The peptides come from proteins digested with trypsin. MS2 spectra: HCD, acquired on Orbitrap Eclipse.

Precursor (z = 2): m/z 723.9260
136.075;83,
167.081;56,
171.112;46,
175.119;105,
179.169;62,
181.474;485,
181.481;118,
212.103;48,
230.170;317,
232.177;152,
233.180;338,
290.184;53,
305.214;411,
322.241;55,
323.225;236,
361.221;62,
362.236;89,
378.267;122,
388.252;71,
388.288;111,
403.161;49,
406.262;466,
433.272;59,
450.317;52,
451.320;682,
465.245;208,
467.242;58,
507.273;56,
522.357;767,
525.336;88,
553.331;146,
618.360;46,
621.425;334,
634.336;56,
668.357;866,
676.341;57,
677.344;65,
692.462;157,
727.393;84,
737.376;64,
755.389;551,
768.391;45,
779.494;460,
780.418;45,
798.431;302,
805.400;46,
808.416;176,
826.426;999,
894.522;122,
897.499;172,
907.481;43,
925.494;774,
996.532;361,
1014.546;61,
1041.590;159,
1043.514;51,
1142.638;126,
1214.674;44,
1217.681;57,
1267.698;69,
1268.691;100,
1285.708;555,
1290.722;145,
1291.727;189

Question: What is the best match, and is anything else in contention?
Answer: (+304.21)-TFDSAVAK(+304.21)
Confidence: firm

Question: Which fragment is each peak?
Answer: b5 (826.43), b3 (668.36), b6 (925.49), y2 (522.36), y1 (451.32), b4 (755.39), b1 (406.26), y5 (779.49), whole tag (305.21), b7 (996.53), y3 (621.43), a5 (798.43), b5-H2O (808.42), a6 (897.50), y7 (1041.59), y4 (692.46), b2 (553.33), a1 (378.27), y6 (894.52), a2 (525.34), a4 (727.39), b4-H2O (737.38), int AV (171.11), b6-H2O (907.48)

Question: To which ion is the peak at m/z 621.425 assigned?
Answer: The m/z 621.425 peak is y3, meaning the last 3 residues (VAK), charge 1+.